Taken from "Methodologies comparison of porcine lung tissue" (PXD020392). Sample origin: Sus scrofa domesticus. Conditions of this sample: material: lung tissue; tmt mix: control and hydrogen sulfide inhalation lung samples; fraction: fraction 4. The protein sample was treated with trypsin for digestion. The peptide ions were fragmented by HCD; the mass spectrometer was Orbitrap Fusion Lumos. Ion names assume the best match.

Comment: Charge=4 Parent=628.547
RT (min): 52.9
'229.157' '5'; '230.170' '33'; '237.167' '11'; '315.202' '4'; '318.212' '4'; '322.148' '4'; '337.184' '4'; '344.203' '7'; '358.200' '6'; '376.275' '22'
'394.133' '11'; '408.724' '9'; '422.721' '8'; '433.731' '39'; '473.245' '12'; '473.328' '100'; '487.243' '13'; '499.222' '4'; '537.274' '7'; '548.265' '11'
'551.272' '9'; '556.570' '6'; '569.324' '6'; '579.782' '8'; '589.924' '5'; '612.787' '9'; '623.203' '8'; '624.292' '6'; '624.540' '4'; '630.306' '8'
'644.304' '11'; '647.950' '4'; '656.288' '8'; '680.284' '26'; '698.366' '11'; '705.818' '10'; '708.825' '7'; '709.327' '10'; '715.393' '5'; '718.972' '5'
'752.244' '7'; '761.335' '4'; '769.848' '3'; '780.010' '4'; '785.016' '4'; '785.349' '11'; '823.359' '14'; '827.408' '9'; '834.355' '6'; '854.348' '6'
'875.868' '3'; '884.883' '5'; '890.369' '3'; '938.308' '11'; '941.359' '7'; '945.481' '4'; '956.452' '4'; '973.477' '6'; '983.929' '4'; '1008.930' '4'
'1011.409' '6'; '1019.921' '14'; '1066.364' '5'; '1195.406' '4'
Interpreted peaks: none
First choice: no peptide assigned
Measured neutral mass: 2510.159 Da